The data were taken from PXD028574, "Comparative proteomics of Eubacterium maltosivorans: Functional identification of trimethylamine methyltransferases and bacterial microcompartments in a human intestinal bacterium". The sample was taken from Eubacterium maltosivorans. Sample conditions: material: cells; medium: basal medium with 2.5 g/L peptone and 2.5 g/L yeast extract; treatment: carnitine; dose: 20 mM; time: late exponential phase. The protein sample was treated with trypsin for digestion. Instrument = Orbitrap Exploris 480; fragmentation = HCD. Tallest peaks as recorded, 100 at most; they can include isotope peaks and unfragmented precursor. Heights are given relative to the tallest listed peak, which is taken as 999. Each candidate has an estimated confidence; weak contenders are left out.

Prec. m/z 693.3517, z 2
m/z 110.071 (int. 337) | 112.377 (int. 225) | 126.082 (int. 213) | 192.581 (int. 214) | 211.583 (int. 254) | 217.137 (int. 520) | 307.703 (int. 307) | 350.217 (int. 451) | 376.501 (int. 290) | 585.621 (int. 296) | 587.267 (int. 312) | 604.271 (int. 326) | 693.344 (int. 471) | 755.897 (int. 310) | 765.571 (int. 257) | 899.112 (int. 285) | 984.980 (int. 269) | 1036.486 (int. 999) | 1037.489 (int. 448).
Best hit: VIHPEHTYAYR (confidence 60%); alternatively something unlisted (confidence 40%)
Neutral mass: 1384.689 Da
Identified fragments: 1036.486 (y8), 587.267 (y9++), 350.217 (b3), 110.071 (imm H), 1037.489 (y8 isotope)